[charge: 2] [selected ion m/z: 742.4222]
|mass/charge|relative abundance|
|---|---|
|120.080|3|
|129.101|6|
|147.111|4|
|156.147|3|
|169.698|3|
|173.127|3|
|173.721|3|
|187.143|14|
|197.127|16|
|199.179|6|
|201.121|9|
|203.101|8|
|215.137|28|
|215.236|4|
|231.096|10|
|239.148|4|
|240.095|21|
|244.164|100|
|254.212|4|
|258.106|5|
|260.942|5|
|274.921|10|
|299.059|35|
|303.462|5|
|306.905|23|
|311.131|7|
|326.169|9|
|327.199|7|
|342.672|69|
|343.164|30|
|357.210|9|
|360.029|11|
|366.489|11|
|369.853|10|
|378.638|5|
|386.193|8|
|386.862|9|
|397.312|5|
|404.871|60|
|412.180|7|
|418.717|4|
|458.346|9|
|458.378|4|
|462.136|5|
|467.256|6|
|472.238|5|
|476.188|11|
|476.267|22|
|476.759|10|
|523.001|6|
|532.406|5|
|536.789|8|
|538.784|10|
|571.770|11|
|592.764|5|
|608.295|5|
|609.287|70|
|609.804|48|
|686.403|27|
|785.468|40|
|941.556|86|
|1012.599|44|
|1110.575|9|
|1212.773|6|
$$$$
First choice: ITEQAGVVLTLDPK (high, 99%)
Formula: C66H114N16O22; Calculated mass: 1482.8294 Da; Explained intensity: 37%; Backbone bonds with an ion: 7 of 13; Measured neutral mass: 1482.830 Da
Marked peaks: 129.101 (y1-H2O); 147.111 (y1); 187.143 (a2); 197.127 (b2-H2O); 215.137 (b2); 244.164 (y2); 326.169 (b3-H2O); 327.199 (internal AGVV); 472.238 (b4); 686.403 (y6); 785.468 (y7); 941.556 (y9); 1012.599 (y10)

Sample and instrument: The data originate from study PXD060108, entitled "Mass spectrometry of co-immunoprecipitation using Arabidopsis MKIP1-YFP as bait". Sample species: Arabidopsis thaliana. Sample details: strain: Col-0; extract: anti-YFP co-immunoprecipitate. The protease here was trypsin. Measured on Q Exactive. Fragment m/z values are singly charged equivalents where a charge could be assigned, and as recorded otherwise.